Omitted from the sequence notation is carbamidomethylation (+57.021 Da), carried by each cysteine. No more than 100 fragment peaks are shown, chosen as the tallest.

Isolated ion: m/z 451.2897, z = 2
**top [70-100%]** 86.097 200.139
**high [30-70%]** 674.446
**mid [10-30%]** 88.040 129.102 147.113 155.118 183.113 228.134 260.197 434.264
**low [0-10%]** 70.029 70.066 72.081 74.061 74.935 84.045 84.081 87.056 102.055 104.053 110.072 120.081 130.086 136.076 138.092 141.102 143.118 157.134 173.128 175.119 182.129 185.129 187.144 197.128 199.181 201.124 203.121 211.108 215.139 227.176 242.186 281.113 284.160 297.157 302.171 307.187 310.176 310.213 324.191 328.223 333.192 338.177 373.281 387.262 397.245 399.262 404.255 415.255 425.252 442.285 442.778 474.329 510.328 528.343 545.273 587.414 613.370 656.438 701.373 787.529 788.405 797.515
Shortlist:
* NLSLTILK (prob. 99%)
PTMs: none; Elemental formula: C41H76N10O12; Theoretical neutral mass: 900.5644 Da; Precursor mass error: +0.5 ppm; Share of listed intensity explained: 73%; Taxon: Psylliodes chrysocephalus
Annotated peaks:
mz,ion
74.061,immonium T
84.081,immonium K-NH3
86.097,immonium L/I
87.056,a_1
129.102,y_1-H2O
130.086,y_1-NH3
147.113,y_1
173.128,internal-LS-CO
183.113,internal-LS-H2O
187.144,internal-LT-CO
197.128,internal-LT-H2O
199.181,internal-IL-CO
200.139,a_2
201.124,internal-LS
211.108,b_2-NH3
215.139,internal-LT
227.176,internal-IL
228.134,b_2
242.186,y_2-H2O
260.197,y_2
284.160,internal-SLT-H2O
297.157,b_3-H2O
302.171,internal-SLT
310.213,internal-LTI-H2O
328.223,internal-LTI
373.281,y_3
415.255,internal-LSLT
442.285,precursor-H2O++
442.778,precursor-NH3++
474.329,y_4
587.414,y_5
656.438,y_6-H2O
674.446,y_6
787.529,y_7

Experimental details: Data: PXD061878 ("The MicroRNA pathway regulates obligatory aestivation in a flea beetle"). The sample was prepared from Psylliodes chrysocephalus. Sample details: material: whole body, adult females (pool of 4). Proteins were digested with trypsin. Note that the data were acquired on Q Exactive with HCD fragmentation.